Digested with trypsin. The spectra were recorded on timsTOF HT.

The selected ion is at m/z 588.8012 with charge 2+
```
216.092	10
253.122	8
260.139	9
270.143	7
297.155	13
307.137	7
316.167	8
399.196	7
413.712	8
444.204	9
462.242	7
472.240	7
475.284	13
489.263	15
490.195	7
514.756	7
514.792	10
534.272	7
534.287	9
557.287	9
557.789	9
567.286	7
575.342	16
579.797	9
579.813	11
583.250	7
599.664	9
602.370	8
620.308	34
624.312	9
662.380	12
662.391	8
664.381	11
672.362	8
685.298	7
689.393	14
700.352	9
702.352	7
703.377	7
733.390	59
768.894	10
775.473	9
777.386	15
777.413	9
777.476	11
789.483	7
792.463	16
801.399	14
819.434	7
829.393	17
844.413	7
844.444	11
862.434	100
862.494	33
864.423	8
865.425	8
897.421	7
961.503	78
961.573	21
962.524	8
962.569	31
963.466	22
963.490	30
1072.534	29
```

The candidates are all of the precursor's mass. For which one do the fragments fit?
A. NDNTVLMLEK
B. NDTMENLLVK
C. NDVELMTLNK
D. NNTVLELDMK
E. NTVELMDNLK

Answer: E

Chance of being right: 99%
Peak assignments: b3-H2O (297.155), b4 (444.204), y4-NH3 (472.240), y4 (489.263), b5 (557.287), parent-H2O^2 (579.797), y5 (620.308), y6 (733.390), y7-H2O (844.413), y7 (862.434), y8 (961.503)